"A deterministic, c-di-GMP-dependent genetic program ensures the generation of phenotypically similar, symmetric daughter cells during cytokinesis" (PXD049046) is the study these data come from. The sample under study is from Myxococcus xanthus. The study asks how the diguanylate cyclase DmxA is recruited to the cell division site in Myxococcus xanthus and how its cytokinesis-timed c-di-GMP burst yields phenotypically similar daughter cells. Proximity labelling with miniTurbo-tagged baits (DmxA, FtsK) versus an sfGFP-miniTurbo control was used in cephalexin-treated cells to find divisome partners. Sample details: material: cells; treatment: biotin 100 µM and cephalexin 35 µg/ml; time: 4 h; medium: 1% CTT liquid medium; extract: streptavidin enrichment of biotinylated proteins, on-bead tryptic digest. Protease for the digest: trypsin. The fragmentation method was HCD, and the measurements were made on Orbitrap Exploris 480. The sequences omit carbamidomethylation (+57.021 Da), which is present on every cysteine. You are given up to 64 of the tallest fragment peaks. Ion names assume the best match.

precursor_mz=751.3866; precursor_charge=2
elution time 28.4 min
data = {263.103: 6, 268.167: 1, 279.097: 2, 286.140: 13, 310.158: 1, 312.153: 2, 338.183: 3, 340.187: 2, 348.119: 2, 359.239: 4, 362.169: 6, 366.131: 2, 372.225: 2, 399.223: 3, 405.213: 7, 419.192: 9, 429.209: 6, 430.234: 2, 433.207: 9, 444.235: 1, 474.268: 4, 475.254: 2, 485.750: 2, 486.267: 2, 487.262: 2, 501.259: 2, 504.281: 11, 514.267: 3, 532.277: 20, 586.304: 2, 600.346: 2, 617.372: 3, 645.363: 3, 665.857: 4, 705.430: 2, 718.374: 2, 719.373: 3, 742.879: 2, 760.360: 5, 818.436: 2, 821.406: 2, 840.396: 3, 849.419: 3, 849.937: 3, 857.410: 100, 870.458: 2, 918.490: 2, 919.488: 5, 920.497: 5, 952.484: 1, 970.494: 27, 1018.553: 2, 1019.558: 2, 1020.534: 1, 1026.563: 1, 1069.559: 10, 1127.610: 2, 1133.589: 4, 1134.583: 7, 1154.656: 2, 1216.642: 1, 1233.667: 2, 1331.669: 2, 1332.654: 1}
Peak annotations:
359.239	y3 +AIR
474.268	y4 +D
760.360	y7 +GND
857.410	y8 +P
429.209	y8^2
970.494	y9 +I
485.750	y9^2
1069.559	y10 +V
1216.642	y11 +F
1331.669	y12 +D
286.140	b3 +GID
433.207	b4 +F
532.277	b5 +V
645.363	b6 +I
952.484	y9-H2O
514.267	b5-H2O
405.213	a4
504.281	a5
742.879	prec-NH3^2
263.103	int DF
268.167	int IPG
362.169	int DFV
475.254	int IDFV
Peptide: GIDFVIPGNDDAIR 99%
Mods: none
Formula: C66H104N18O22
Intensity explained: 70%
Backbone bonds with an ion: 8 of 13
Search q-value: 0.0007
Protein's organism: Myxococcus xanthus
Peptide ends: one end was not made by the enzyme
Stretches of unproven order: G1-I2, G8-D10, A12-R14